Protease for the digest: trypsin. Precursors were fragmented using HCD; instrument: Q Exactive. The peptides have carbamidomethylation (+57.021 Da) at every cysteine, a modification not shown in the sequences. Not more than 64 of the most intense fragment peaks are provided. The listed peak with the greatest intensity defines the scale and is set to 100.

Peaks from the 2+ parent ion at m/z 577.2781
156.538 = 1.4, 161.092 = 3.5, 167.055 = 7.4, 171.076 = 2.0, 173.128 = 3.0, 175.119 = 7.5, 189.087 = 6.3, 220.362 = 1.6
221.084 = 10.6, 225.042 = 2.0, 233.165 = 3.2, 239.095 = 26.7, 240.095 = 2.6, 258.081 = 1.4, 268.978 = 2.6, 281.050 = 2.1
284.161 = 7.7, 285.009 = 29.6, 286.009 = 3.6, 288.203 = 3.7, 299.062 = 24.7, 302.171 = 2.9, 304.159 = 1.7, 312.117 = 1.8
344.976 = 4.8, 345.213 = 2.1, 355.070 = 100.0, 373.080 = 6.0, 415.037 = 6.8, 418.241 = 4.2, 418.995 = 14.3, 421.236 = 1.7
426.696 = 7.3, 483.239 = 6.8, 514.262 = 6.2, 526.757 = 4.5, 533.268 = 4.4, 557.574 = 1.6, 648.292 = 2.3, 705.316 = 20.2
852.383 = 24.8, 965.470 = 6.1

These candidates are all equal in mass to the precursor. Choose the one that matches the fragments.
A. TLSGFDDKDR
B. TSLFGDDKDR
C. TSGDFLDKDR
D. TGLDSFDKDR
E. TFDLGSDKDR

B fits best. Matched ions (b and y): 8 for A, 12 for B, 7 for C, 4 for D and 4 for E.

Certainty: near certain, 99%
Assigned peaks:
- y7, 852.383
- y6, 705.316
- b3-H2O, 284.161
- y1, 175.119
- y7++, 426.696
- y8++, 483.239
- b2, 189.087
- y8, 965.470
- y9++, 526.757
- y4, 533.268
- y3, 418.241
- a2, 161.092
- b3, 302.171
- y5, 648.292
- b2-H2O, 171.076